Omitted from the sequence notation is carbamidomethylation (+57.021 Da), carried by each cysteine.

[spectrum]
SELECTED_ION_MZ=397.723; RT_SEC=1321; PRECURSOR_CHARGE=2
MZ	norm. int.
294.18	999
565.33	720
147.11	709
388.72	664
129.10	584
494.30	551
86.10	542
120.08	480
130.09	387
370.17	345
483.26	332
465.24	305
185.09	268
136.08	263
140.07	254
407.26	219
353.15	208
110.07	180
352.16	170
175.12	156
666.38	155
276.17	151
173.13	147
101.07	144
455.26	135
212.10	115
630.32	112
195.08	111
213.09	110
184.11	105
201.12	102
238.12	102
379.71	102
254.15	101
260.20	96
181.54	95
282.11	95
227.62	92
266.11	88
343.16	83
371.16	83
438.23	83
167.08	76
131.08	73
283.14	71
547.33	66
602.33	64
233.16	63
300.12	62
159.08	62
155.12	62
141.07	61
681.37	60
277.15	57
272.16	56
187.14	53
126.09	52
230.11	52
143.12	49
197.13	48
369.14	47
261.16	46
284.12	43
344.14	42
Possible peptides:
1. QTASIFK | 0.99
PTMs: none
Chemical formula: C36H59N9O11
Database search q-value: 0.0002
Ion assignments:
* 86.10 = imm. L/I
* 101.07 = a1
* 120.08 = imm. F
* 129.10 = y1-H2O
* 130.09 = y1-NH3
* 131.08 = int AS-CO
* 141.07 = int AS-H2O
* 147.11 = y1
* 159.08 = int AS
* 173.13 = int SI-CO
* 201.12 = int SI
* 212.10 = b2-H2O
* 213.09 = b2-NH3
* 230.11 = b2
* 233.16 = int IF-CO
* 254.15 = int ASI-H2O
* 261.16 = int IF
* 272.16 = int ASI
* 276.17 = y2-H2O
* 277.15 = y2-NH3
* 283.14 = b3-H2O
* 284.12 = b3-NH3
* 294.18 = y2
* 370.17 = b4-H2O
* 371.16 = b4-NH3
* 388.72 = precursor-H2O++
* 407.26 = y3
* 483.26 = b5-H2O
* 494.30 = y4
* 547.33 = y5-H2O
* 565.33 = y5
* 630.32 = b6-H2O
* 666.38 = y6

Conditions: The sample was prepared from Homo sapiens. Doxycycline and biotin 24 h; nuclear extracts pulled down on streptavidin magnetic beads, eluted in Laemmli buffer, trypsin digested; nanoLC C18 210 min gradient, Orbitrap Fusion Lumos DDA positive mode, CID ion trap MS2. Digestion: trypsin. The instrument was Orbitrap Fusion Lumos, and the fragmentation method was HCD.